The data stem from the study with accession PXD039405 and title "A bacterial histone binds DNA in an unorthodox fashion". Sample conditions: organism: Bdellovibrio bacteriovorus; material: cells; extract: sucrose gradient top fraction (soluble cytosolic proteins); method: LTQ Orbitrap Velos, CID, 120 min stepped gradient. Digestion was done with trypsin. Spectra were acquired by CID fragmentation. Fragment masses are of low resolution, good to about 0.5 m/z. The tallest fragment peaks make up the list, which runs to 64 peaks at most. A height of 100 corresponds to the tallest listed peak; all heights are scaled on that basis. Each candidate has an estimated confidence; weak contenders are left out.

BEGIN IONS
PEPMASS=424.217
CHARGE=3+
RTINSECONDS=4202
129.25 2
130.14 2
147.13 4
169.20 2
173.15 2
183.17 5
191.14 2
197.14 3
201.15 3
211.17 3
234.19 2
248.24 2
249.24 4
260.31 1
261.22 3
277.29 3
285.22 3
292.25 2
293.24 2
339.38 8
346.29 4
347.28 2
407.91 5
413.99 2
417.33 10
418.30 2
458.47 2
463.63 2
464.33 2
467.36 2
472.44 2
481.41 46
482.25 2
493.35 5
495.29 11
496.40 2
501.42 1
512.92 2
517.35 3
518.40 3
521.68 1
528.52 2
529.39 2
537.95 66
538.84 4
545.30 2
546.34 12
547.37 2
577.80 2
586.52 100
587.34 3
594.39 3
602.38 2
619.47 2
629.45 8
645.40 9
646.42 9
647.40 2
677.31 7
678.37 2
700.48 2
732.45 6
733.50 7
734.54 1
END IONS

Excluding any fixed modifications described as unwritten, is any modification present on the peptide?
Negative.

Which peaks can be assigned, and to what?
346.29 -> y3; 417.33 -> y4; 546.34 -> y5; 677.31 -> y6; 339.38 -> y6^2; 407.91 -> y7^2; 481.41 -> y8^2; 537.95 -> y9^2; 586.52 -> y10^2; 197.14 -> b2; 594.39 -> b5; 169.20 -> a2; 418.30 -> y4 isotope; 547.37 -> y5 isotope; 678.37 -> y6 isotope

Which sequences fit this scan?
* VPIFHMEAGNR: 99%

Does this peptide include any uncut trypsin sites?
Missed cleavages: none.